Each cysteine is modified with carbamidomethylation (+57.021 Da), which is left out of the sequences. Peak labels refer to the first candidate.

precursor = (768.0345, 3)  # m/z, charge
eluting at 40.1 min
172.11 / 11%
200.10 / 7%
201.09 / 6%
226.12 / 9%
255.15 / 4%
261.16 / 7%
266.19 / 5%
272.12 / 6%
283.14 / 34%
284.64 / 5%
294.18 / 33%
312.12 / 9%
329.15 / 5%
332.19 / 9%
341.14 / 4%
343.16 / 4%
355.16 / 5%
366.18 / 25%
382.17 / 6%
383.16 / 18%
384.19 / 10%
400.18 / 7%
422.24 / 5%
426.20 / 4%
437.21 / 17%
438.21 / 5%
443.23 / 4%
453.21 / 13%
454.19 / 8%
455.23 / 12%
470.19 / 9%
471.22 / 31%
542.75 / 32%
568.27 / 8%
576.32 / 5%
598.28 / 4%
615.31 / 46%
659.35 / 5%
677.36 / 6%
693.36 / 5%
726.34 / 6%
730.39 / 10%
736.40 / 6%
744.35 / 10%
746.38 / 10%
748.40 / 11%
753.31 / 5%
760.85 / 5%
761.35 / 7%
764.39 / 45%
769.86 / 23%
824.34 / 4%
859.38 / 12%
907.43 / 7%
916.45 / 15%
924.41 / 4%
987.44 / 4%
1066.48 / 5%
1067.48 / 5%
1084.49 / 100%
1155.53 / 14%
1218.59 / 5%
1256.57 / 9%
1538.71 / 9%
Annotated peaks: 261.16 = y2 +NK, 332.19 = y3 +A, 615.31 = y6 +PGE, 744.35 = y7 +E, 859.38 = y8 +D, 987.44 = y9 +Q, 1084.49 = y10 +P, 542.75 = y10++, 1155.53 = y11 +A, 1256.57 = y12 +T, 1538.71 = y15 +PGQ, 769.86 = y15++, 916.45 = y18++ +PPV, 200.10 = b2 +QA, 329.15 = b3 +E, 400.18 = b4 +A, 471.22 = b5 +A, 568.27 = b6 +P, 764.39 = b8 +PV, 443.23 = y4-H2O, 598.28 = y6-NH3, 726.34 = y7-H2O, 1066.48 = y10-H2O, 760.85 = y15-H2O++, 761.35 = y15-NH3++, 907.43 = y18-H2O++, 312.12 = b3-NH3, 382.17 = b4-H2O, 383.16 = b4-NH3, 453.21 = b5-H2O, 454.19 = b5-NH3, 746.38 = b8-H2O, 172.11 = a2, 736.40 = a8, 201.09 = int AE, 226.12 = int PQ, 272.12 = int AEA, 283.14 = int PGQ, 294.18 = int PPV, 341.14 = int PQD, 355.16 = int PGEA, 455.23 = int PGQTA, 470.19 = int PQDE, 576.32 = int PPVPGQ, 1067.48 = y10-H2O iso1
Suggested sequence: QAEAAPPVPGQTAPQDEPGEANK 99%
Modified residues: none; Chemical formula: C97H152N28O37; Monoisotopic mass: 2301.0873 Da; Bond coverage: 15 of 22; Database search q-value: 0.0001; Measured neutral mass: 2301.082 Da; Residues the ladder does not order: Q1-A2, P7-V8, P9-Q11, P18-E20, N22-K23

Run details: Organism: Methylocystis hydrogenophila. Conditions of this sample: strain: SC2; material: cells. Enzymatic digestion was performed using trypsin. Spectrometer: Q Exactive.